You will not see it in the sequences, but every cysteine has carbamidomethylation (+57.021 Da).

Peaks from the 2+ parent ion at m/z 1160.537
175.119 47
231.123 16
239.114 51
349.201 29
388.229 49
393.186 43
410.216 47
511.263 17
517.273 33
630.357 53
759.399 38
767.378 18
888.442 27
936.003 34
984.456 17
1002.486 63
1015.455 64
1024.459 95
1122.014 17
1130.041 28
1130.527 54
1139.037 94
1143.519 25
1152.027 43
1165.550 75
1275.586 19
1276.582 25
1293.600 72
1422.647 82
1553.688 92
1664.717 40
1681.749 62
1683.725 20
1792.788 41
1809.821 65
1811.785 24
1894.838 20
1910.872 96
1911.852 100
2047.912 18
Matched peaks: 175.119: y1, 388.229: y3, 517.273: y4, 630.357: y5, 759.399: y6, 888.442: y7, 1002.486: y8, 1165.550: y9, 1293.600: y10, 1422.647: y11, 1553.688: y12, 1681.749: y13, 1809.821: y14, 2047.912: y16, 1024.459: y16++, 410.216: b3, 511.263: b4, 767.378: b6, 1275.586: y10-H2O, 1276.582: y10-NH3, 1664.717: y13-NH3, 1792.788: y14-NH3, 1015.455: y16-H2O++, 393.186: b3-NH3, 1152.027: parent-NH3++, 239.114: int HT
Best match: TK[Carbamyl]HTQQMEQYNEELENVR
Probability correct: 0.55
Alternatives: [Carbamyl]-TKHTQQMEQYNEELENVR - 0.35
The peaks do not settle the modification site.
Precursor neutral mass: 2319.059 Da

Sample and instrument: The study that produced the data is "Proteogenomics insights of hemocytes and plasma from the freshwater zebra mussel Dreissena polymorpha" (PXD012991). The sample analysed here came from Dreissena polymorpha. Digestion was done with trypsin. Which instrument? Q Exactive.